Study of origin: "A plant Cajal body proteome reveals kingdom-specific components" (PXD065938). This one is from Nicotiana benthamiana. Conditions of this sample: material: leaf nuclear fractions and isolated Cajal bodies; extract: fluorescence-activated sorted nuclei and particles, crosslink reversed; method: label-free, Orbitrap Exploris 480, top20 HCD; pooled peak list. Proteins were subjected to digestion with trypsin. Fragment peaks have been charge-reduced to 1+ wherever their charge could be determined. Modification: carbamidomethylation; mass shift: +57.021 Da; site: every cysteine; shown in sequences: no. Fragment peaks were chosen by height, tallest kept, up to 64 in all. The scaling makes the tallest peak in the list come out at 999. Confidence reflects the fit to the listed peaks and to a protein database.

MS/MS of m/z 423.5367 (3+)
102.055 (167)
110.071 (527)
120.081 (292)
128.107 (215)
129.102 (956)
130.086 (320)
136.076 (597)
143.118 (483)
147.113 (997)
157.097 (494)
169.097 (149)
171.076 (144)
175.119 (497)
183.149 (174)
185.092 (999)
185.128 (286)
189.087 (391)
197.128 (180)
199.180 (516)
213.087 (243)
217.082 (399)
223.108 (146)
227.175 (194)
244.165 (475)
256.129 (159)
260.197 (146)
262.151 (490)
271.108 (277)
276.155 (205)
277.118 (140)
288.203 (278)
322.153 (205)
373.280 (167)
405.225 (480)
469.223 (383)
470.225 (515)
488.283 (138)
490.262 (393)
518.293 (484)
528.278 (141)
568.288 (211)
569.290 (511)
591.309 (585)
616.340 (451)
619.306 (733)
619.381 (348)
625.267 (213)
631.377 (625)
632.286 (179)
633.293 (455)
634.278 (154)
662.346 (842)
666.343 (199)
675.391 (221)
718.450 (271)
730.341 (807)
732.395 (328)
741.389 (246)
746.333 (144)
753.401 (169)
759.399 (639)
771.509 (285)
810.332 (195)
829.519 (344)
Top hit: CHFAHGAAELR
Posterior probability: 90%
PTMs: only the fixed ones | Molecular formula: C54H81N19O15S | Mass error: +0.2 ppm | Neutral mass: 1267.588 Da | Order taken from the database: C1-A4, G6-A7, A8-E9
Labelled peaks:
102.055 (167) "Imm-E"
110.071 (527) "Imm-H"
120.081 (292) "Imm-F"
128.107 (215) "unknown"
129.102 (956) "unknown"
130.086 (320) "unknown"
136.076 (597) "unknown"
143.118 (483) "unknown"
147.113 (997) "unknown"
157.097 (494) "unknown"
169.097 (149) "unknown"
171.076 (144) "unknown"
175.119 (497) "y1"
183.149 (174) "unknown"
185.092 (999) "unknown"
185.128 (286) "unknown"
189.087 (391) "unknown"
197.128 (180) "unknown"
199.180 (516) "unknown"
213.087 (243) "unknown"
217.082 (399) "unknown"
223.108 (146) "unknown"
227.175 (194) "unknown"
244.165 (475) "unknown"
256.129 (159) "unknown"
260.197 (146) "unknown"
262.151 (490) "unknown"
271.108 (277) "unknown"
276.155 (205) "unknown"
277.118 (140) "unknown"
288.203 (278) "y2"
322.153 (205) "unknown"
373.280 (167) "unknown"
405.225 (480) "unknown"
469.223 (383) "unknown"
470.225 (515) "unknown"
488.283 (138) "y4"
490.262 (393) "unknown"
518.293 (484) "unknown"
528.278 (141) "unknown"
568.288 (211) "unknown"
569.290 (511) "unknown"
591.309 (585) "unknown"
616.340 (451) "y6"
619.306 (733) "unknown"
619.381 (348) "unknown"
625.267 (213) "unknown"
631.377 (625) "unknown"
632.286 (179) "unknown"
633.293 (455) "unknown"
634.278 (154) "unknown"
662.346 (842) "unknown"
666.343 (199) "unknown"
675.391 (221) "unknown"
718.450 (271) "unknown"
730.341 (807) "unknown"
732.395 (328) "unknown"
741.389 (246) "unknown"
746.333 (144) "unknown"
753.401 (169) "y7"
759.399 (639) "unknown"
771.509 (285) "unknown"
810.332 (195) "unknown"
829.519 (344) "unknown"